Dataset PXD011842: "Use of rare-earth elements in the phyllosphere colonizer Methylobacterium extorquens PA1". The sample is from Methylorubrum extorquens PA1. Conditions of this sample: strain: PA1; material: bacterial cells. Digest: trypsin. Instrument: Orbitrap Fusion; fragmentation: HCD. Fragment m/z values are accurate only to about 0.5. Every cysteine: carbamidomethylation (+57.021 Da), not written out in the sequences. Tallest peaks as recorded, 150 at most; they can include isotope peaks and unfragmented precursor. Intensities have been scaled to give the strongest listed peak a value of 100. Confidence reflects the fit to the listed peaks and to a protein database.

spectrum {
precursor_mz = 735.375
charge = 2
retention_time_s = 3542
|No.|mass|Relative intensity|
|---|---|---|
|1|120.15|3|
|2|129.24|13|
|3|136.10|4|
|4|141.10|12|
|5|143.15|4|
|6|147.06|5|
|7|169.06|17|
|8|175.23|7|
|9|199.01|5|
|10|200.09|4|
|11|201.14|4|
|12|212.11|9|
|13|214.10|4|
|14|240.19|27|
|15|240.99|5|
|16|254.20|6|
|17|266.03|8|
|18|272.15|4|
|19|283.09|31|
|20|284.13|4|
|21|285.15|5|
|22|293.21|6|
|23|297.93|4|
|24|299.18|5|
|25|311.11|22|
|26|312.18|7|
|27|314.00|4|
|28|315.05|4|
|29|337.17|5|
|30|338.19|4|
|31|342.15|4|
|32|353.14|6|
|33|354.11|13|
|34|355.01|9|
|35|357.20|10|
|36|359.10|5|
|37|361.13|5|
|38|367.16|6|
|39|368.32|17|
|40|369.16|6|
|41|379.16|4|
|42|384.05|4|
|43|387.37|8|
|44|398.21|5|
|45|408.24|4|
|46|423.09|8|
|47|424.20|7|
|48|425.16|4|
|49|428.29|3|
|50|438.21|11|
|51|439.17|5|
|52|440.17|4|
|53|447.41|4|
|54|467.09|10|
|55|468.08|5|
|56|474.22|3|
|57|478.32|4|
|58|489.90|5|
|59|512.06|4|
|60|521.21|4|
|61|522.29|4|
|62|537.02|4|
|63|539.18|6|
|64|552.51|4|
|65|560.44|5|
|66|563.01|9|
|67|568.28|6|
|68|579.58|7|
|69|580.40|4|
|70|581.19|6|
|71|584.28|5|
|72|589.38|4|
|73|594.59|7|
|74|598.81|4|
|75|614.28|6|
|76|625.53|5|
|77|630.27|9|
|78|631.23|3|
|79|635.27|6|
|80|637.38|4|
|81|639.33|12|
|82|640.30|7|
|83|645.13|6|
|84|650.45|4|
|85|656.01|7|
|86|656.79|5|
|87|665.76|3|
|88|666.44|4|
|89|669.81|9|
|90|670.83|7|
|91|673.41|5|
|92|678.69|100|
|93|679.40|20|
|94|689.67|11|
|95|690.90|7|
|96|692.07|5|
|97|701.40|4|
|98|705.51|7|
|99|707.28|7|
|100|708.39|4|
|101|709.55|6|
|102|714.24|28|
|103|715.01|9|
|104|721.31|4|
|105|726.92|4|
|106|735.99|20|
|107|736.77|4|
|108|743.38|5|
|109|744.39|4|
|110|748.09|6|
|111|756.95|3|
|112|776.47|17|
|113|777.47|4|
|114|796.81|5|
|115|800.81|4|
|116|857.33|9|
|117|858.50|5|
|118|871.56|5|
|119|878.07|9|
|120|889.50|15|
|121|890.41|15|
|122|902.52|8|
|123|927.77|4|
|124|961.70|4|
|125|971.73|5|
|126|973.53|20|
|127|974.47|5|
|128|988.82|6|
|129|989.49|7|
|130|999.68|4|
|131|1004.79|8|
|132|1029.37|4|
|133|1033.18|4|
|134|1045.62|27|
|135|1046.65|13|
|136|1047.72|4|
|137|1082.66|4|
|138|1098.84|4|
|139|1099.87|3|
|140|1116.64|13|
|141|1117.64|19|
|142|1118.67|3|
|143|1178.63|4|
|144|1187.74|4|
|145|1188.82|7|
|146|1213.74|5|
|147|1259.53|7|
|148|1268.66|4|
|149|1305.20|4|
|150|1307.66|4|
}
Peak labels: Imm-F = 120.15, y1-H2O = 129.24, b2 = 212.11, b3 = 283.09, b4 = 354.11, y5 = 639.33, y5+i = 640.30, y13²⁺ = 678.69, y6 = 776.47, y6+i = 777.47, y7 = 889.50, y9 = 1045.62, y9+i = 1046.65, y10 = 1116.64, y11 = 1187.74
Candidates:
- [Carbamyl]-APAAAGVIHTDFEK - 0.85
Formula: C65H100N18O21; Monoisotopic mass: 1468.7310 Da; Intensity explained: 24%; Backbone bonds with an ion: 8 of 13; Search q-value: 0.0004; Precursor neutral mass: 1468.735 Da; Order not fixed by the main ion series: G6-V7, T10-K14